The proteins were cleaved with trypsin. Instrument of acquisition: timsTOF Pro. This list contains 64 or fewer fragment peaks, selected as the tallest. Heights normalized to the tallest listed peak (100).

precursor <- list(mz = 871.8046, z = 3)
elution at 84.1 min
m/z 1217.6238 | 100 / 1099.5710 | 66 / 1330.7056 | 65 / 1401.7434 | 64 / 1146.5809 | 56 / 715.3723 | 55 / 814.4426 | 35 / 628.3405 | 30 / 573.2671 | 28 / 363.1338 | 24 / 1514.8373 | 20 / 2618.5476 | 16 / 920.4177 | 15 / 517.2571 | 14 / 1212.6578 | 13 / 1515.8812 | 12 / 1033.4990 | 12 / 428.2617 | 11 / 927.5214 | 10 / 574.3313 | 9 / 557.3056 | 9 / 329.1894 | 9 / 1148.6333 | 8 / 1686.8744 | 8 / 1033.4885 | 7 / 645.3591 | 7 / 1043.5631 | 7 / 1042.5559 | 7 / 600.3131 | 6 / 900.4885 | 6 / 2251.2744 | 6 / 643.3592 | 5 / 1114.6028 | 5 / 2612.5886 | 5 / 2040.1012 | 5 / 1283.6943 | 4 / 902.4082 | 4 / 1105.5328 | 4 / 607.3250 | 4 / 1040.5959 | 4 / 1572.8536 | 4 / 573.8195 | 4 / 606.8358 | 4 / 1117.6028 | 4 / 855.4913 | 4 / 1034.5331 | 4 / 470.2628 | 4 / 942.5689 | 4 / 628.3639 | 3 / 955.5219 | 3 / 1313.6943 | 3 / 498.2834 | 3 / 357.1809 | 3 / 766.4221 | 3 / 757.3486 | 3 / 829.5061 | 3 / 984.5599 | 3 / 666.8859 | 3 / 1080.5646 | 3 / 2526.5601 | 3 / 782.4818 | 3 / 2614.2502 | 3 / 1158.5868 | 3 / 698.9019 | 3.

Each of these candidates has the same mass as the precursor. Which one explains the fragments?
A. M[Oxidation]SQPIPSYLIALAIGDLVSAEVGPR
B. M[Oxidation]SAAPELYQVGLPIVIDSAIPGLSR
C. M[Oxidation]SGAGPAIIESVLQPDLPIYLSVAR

A, namely M[Oxidation]SQPIPSYLIALAIGDLVSAEVGPR. The b and y ions that match come to 25 for A, 0 for B and 4 for C.

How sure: 0.99
Ion assignments: [(329.19, "y3"), (363.13, "b3"), (428.26, "y4"), (557.31, "y5"), (573.27, "b5"), (606.84, "y12^2+"), (628.34, "y6"), (645.36, "internal PSYLIA"), (698.90, "y14^2+"), (715.37, "y7"), (757.35, "b7"), (814.44, "y8"), (902.41, "b8-18"), (920.42, "b8"), (927.52, "y9"), (1033.50, "b9"), (1042.56, "y10"), (1043.56, "y10 13C"), (1099.57, "y11"), (1146.58, "b10"), (1212.66, "y12"), (1217.62, "b11"), (1283.69, "y13"), (1313.69, "b12-17"), (1330.71, "b12"), (1401.74, "b13"), (1514.84, "b14"), (1686.87, "b16"), (2251.27, "y22")]